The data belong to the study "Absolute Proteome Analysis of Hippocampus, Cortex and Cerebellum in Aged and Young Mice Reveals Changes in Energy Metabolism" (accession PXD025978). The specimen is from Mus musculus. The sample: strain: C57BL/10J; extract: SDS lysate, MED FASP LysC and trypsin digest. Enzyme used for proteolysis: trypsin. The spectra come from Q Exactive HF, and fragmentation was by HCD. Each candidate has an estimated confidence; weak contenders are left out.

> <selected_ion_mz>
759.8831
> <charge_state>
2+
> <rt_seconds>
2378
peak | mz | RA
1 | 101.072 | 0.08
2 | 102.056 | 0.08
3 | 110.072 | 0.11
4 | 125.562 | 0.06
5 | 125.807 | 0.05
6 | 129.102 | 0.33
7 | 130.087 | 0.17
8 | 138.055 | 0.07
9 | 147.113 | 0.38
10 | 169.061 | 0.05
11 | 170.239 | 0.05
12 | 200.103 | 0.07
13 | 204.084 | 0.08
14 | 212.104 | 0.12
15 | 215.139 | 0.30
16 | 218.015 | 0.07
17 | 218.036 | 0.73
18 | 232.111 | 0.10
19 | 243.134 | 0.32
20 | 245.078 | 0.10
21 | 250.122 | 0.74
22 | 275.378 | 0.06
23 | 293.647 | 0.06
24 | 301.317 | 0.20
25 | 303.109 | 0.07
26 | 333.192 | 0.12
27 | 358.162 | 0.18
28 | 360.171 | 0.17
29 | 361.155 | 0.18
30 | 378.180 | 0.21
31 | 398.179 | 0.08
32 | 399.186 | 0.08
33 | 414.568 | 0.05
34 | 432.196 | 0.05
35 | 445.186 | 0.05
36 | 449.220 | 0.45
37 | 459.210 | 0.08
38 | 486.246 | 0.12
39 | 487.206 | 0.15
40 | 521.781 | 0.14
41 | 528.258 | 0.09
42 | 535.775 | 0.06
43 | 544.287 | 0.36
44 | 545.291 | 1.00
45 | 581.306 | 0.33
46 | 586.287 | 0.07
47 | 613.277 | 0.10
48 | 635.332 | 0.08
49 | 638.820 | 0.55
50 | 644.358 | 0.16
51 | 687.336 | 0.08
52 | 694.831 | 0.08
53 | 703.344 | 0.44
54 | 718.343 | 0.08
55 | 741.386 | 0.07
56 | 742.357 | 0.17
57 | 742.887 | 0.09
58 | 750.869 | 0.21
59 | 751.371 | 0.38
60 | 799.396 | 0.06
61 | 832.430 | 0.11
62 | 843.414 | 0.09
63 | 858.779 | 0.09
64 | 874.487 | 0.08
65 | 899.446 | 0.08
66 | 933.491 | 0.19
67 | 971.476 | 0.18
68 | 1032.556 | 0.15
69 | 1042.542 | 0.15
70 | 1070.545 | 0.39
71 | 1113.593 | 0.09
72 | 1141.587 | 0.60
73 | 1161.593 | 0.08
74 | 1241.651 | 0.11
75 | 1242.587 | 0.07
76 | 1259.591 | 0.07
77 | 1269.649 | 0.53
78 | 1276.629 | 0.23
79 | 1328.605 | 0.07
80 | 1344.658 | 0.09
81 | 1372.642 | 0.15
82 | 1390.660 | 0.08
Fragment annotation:
147.113,y1
250.122,y2
378.180,y3
449.220,y4
832.430,y7
933.491,y8
1032.556,y9
1161.593,y10
581.306,y10^2
1276.629,y11
638.820,y11^2
703.344,y12^2
243.134,b2
358.162,b3
487.206,b4
843.414,b7
971.476,b8
486.246,b8^2
1070.545,b9
535.775,b9^2
1141.587,b10
1269.649,b11
635.332,b11^2
1372.642,b12
129.102,y1-18
130.087,y1-17
232.111,y2-18
360.171,y3-18
361.155,y3-17
432.196,y4-17
1259.591,y11-17
694.831,y12-17^2
215.139,a2
459.210,a4
1113.593,a10
1241.651,a11
1344.658,a12
750.869,precursor-18^2
751.371,precursor-17^2
200.103,int(AQ)
245.078,int(ED)
303.109,int(AQC)
101.072,imm(Q)
102.056,imm(E)
Proposed peptides:
1. IEDEVTRQVAQCK, 99%
PTMs: none
Monoisotopic mass: 1517.7508 Da
Explained intensity: 65%
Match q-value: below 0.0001
Protein: Microtubule-actin cross-linking factor 1, isoforms 6/7 (Macf1, Q69ZZ9)
Position in protein: 3039-3051
Organism: Mus musculus